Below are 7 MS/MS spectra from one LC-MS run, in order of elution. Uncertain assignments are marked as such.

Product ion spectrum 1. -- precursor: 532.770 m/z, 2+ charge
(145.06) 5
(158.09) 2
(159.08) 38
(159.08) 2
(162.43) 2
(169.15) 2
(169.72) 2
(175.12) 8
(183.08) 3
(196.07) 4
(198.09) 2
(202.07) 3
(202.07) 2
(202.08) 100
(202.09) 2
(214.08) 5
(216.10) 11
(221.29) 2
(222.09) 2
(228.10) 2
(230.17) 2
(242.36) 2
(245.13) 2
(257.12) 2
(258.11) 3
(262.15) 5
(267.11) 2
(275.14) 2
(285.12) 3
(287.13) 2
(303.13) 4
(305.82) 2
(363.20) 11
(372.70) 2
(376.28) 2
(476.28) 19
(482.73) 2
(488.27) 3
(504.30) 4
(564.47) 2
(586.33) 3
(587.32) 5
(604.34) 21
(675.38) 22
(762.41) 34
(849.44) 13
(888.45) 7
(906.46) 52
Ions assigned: 145.06 int GS | 158.09 y1-NH3 | 159.08 b2 | 175.12 y1 | 198.09 b3-H2O | 216.10 b3 | 245.13 y2-NH3 | 262.15 y2 | 275.14 a4 | 285.12 b4-H2O | 287.13 int SAQ | 303.13 b4 | 363.20 y3 | 372.70 y7-H2O++ | 476.28 y4 | 586.33 y5-H2O | 587.32 y5-NH3 | 604.34 y5 | 675.38 y6 | 762.41 y7 | 849.44 y8 | 888.45 y9-H2O | 906.46 y9
Interpretation: SAGSSAQLTSR [99%]
Theoretical neutral mass: 1063.5258 Da
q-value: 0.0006

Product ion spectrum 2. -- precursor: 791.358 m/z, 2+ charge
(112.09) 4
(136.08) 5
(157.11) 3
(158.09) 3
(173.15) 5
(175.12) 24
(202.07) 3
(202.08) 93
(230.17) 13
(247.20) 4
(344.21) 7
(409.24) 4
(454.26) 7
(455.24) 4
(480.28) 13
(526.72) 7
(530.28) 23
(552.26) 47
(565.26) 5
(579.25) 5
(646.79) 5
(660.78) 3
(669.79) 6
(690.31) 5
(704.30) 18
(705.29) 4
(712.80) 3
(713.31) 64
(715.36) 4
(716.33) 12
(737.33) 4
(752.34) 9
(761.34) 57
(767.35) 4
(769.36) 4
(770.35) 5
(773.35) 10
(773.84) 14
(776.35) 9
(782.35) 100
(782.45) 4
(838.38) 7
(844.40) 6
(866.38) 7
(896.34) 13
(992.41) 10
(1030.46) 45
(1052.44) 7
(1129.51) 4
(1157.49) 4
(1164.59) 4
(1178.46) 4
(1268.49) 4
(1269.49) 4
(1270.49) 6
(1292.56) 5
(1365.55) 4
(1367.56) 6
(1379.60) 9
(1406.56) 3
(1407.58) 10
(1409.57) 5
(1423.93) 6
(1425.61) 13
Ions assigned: 112.09 immonium R-NH3 | 136.08 immonium Y | 157.11 y1-H2O | 158.09 y1-NH3 | 175.12 y1 | 230.17 whole tag | 344.21 b1 | 552.26 b3 | 716.33 y6 | 737.33 b5 | 782.35 parent-H2O++ | 838.38 a6 | 866.38 b6 | 1030.46 y9 | 1129.51 a9 | 1157.49 b9 | 1379.60 a11 | 1407.58 b11
Interpretation: [TMT6plex]-NADGQEGYAYSR, carrying a sodium ion in place of a proton (+21.982 Da) at an undetermined site [90%]

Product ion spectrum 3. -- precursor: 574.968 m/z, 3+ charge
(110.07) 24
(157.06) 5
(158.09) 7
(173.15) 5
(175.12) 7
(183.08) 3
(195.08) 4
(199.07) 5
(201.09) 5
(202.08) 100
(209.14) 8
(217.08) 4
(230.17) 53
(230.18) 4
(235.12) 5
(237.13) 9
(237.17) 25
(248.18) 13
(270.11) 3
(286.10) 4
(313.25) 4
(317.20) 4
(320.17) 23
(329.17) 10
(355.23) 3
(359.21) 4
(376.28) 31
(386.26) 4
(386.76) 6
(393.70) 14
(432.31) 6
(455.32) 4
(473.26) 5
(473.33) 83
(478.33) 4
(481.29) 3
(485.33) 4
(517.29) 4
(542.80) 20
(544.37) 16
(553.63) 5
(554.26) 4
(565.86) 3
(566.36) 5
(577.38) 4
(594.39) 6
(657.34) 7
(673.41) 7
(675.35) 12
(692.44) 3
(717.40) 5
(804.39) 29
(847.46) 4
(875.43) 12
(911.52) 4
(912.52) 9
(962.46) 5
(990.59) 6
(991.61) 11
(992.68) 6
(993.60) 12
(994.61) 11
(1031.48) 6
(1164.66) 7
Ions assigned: 230.17 whole tag | 237.17 y2++ | 359.21 b1 | 376.28 y1 | 455.32 y2-H2O | 473.33 y2 | 544.37 y3 | 657.34 b4-H2O | 673.41 y4 | 675.35 b4 | 804.39 b5 | 875.43 b6 | 962.46 b7 | 1031.48 b8-H2O
Interpretation: [TMT6plex]-ENTTEASSEAPK[TMT6plex] as its M+1 isotope [90%]
Theoretical neutral mass: 1720.8885 Da
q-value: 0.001

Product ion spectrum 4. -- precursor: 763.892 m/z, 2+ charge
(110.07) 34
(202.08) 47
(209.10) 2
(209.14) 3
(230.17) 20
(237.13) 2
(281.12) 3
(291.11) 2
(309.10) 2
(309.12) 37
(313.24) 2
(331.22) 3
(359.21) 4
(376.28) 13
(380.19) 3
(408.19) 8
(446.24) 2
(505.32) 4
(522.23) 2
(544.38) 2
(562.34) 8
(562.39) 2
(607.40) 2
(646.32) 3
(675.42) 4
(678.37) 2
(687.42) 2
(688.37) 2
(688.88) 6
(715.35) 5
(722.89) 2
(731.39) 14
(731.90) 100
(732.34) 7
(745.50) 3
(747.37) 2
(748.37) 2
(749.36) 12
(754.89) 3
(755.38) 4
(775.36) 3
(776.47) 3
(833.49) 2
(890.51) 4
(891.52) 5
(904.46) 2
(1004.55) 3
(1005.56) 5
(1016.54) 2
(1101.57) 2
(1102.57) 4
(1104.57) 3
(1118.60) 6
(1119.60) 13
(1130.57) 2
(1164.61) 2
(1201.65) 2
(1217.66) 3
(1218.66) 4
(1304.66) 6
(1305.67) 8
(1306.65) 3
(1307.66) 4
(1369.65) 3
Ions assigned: 230.17 whole tag | 331.22 a1 | 359.21 b1 | 376.28 y1 | 446.24 b2 | 505.32 y2 | 646.32 b4 | 687.42 y4-CH4SO | 731.39 parent-CH4SO++ | 731.90 parent-CH4SO++ iso1 | 747.37 a5 | 748.37 a5 iso1 | 754.89 parent-NH3++ | 775.36 b5 | 1016.54 y7-CH4SO
Interpretation: [TMT6plex]-ESAEEM[Oxidation]VEK[TMT6plex] as its M+1 isotope [55%]

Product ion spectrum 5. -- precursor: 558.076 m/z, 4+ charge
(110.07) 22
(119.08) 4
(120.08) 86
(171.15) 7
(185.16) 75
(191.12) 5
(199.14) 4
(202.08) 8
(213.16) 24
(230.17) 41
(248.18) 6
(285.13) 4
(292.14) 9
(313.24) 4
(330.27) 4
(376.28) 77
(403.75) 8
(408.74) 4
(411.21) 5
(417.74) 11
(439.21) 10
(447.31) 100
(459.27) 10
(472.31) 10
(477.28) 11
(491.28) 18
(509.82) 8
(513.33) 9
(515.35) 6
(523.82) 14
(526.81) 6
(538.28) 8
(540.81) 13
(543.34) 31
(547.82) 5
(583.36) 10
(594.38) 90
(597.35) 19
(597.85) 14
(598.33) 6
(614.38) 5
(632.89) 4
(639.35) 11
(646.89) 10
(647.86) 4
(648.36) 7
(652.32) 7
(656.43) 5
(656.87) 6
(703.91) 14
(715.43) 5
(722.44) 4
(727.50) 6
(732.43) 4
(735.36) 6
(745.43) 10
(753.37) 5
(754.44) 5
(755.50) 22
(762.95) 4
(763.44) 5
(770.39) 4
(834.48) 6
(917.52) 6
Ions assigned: 110.07 immonium H | 120.08 immonium F | 185.16 a2 | 213.16 b2 | 230.17 whole tag | 285.13 int HF | 292.14 int PGH | 376.28 y1 | 439.21 int PGHF | 447.31 y2 | 472.31 int NK[TMT6plex] | 523.82 b8++ | 538.28 int PGHFV | 543.34 int ANK[TMT6plex] | 594.38 y3 | 597.35 b9++ | 646.89 b10++ | 652.32 int PGHFVN | 656.43 int IANK[TMT6plex] | 703.91 b11++ | 722.44 y4 | 727.50 a5 | 745.43 b12-H2O++ | 754.44 b12++ | 755.50 b5
Interpretation: VIANK[TMT6plex]PGHFVNTQFAK[TMT6plex] [99%]
Theoretical neutral mass: 2228.2836 Da
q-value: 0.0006

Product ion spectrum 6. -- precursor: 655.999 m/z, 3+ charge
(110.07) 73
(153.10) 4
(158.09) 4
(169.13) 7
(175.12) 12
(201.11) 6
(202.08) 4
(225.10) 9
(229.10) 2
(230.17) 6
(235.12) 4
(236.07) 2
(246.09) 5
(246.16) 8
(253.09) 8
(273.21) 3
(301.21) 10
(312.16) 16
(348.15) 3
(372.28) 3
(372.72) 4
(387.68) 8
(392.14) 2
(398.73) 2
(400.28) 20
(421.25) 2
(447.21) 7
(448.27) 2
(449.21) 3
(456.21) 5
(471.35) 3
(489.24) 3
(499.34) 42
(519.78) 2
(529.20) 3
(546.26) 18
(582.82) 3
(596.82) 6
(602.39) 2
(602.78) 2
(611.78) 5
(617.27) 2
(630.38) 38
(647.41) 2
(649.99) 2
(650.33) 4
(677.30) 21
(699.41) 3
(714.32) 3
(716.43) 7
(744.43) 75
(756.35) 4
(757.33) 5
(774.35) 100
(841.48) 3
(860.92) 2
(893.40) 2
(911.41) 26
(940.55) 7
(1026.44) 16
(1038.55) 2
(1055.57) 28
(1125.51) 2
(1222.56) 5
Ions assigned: none
Interpretation: unknown

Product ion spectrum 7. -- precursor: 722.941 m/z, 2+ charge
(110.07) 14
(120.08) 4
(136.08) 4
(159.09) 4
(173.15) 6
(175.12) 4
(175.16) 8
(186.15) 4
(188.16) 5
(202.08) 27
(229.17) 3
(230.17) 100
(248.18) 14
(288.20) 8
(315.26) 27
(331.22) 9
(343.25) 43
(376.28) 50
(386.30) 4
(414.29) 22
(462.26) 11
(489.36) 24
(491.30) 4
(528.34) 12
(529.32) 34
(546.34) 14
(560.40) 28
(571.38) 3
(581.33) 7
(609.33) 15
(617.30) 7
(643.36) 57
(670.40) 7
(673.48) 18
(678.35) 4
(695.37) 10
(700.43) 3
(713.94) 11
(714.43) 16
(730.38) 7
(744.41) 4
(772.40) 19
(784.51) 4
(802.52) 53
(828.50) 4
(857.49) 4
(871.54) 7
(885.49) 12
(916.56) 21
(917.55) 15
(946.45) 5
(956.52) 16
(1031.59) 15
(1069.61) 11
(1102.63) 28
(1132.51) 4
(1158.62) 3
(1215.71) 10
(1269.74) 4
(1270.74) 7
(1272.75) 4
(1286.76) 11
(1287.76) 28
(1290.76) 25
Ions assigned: 230.17 whole tag | 315.26 a1 | 343.25 b1 | 376.28 y1 | 386.30 a2 | 414.29 b2 | 489.36 y2 | 528.34 b3 | 560.40 y3 | 643.36 b4 | 673.48 y4 | 713.94 parent-H2O++ | 714.43 parent-NH3++ | 744.41 a5 | 772.40 b5 | 784.51 y5-H2O | 802.52 y5 | 857.49 a6 | 885.49 b6 | 917.55 y6 | 956.52 b7 | 1031.59 y7 | 1069.61 b8 | 1102.63 y8
Interpretation: [TMT6plex]-IANN[Deamidated]EIALK[TMT6plex] [90%]; else [TMT6plex]-IAN[Deamidated]NEIALK[TMT6plex] [5%]
Theoretical neutral mass: 1443.8703 Da

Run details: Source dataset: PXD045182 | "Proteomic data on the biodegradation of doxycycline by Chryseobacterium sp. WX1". The sample originates from Chryseobacterium sp. P567. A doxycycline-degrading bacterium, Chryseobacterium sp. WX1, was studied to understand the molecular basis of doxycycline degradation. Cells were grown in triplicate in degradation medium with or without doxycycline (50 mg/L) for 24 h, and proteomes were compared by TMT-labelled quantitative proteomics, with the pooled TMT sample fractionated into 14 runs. Experimental condition: strain: WX1; material: cells; time: 24 h; medium: doxycycline degradation medium. The digesting enzyme was trypsin. Fragmentation was carried out by HCD, with Orbitrap Exploris 480 as the instrument.